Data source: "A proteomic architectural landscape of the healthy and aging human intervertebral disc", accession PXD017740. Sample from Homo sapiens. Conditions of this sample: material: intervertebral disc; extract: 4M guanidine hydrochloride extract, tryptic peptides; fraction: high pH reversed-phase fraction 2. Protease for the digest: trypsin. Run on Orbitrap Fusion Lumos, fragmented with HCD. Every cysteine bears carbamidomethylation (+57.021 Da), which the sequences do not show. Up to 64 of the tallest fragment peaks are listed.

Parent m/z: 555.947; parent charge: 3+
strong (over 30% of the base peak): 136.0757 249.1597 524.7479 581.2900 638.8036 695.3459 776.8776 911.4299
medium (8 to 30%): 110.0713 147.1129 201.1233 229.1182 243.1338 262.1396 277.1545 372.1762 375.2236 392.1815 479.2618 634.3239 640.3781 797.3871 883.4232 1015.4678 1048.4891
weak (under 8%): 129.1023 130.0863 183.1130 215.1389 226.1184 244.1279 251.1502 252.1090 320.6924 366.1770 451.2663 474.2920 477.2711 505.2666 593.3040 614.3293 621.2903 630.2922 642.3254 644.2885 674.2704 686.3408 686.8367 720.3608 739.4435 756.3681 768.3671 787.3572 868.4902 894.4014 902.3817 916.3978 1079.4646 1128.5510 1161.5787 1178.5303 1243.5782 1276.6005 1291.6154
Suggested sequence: LYLDIHNYCVLDK [firm, 99%]
Modified residues: only the fixed ones
Intensity explained: 82%
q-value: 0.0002
Protein match: Cytokine-like protein 1 (CYTL1, Q9NRR1)
Location: 61-73
Taxon: Homo sapiens
Measured neutral mass: 1664.819 Da
Order taken from the database: none
Peak identities: y1 = 147.1129, y2 = 262.1396, y3 = 375.2236, y4 = 474.2920, y5 = 634.3239, y6 = 797.3871, y7 = 911.4299, y8 = 1048.4891, y8^2 = 524.7479, y9 = 1161.5787, y9^2 = 581.2900, y10 = 1276.6005, y10^2 = 638.8036, y11^2 = 695.3459, y12^2 = 776.8776, b2 = 277.1545, b4 = 505.2666, b10 = 1291.6154, y1-18 = 129.1023, y1-17 = 130.0863, y2-18 = 244.1279, y7-17 = 894.4014, y10-17^2 = 630.2922, y11-18^2 = 686.3408, y11-17^2 = 686.8367, y12-17^2 = 768.3671, a2 = 249.1597, a4 = 477.2711, internal LD-28 = 201.1233, internal LD = 229.1182, internal IH = 251.1502, internal HN = 252.1090, internal DIH = 366.1770, internal YLD = 392.1815, internal LDIH = 479.2618, imm H = 110.0713, imm Y = 136.0757